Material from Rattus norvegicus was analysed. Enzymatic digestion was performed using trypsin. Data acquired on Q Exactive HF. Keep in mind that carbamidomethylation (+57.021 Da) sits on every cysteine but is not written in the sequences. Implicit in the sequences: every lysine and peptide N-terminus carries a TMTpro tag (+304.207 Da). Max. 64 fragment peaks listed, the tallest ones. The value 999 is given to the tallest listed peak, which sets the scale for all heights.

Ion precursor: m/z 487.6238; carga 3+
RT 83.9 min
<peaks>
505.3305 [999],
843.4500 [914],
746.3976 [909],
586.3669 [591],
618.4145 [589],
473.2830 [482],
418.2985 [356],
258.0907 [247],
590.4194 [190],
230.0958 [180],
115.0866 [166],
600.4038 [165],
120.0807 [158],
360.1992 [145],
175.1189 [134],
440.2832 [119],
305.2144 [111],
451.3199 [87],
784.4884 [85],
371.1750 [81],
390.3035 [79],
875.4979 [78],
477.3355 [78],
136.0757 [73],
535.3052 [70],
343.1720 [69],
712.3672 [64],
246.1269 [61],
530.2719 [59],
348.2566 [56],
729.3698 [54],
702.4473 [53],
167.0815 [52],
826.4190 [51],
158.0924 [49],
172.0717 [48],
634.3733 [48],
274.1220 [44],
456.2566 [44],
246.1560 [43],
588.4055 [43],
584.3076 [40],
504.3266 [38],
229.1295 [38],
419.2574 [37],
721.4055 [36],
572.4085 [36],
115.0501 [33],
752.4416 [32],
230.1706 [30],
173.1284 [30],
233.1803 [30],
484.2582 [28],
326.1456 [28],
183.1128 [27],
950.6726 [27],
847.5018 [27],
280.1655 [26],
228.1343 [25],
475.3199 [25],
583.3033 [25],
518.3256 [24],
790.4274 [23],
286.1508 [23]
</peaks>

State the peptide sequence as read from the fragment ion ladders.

Precursor m/z 487.6238, charge 3+, neutral mass 1459.850 Da.

Here is the y series, read from the C-terminus and starting from water plus a proton (19.018):
y1 175.1189: +156.1011 = R
y2 246.1560: +71.0371 = A
y3 360.1992: +114.0432 = N
y4 473.2830: +113.0838 = L/I
y5 586.3669: +113.0839 = L/I
y6 746.3976: +160.0307 = C(+57.02)
y7 843.4500: +97.0524 = P
From the last y ion up to MH+: 617.41 = an unassigned stretch

b series read N-terminus first; origin at a proton (1.007):
b1 418.2985: +417.2912 = L/I with the terminal +304.21
b2 505.3305: +87.0320 = S
b3 618.4145: +113.0840 = L/I
b5 875.4979: +257.0834 = tentatively C(+57.02) + P, or E + Q, order unknown

matched_peptide = LSLPCILNAR; calculated_mass = 1459.851 Da. The masses do not tell L from I, so that choice is not read from the ladders.

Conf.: firm, 99%
Peak annotations: 175.1189 y(1), 246.1560 y(2), 360.1992 y(3), 473.2830 y(4), 586.3669 y(5), 746.3976 y(6), 843.4500 y(7), 418.2985 b(1), 505.3305 b(2), 618.4145 b(3), 875.4979 b(5), 158.0924 y(1)-NH3, 229.1295 y(2)-NH3, 343.1720 y(3)-NH3, 456.2566 y(4)-NH3, 729.3698 y(6)-NH3, 826.4190 y(7)-NH3, 600.4038 b(3)-H2O, 390.3035 a(1), 477.3355 a(2), 590.4194 a(3), 847.5018 a(5), 228.1343 int(LN), 230.0958 int(PC-CO), 246.1269 int(CI-CO), 258.0907 int(PC), 274.1220 int(CI), 371.1750 int(LPC), 484.2582 int(LPCI), 305.2144 tag ion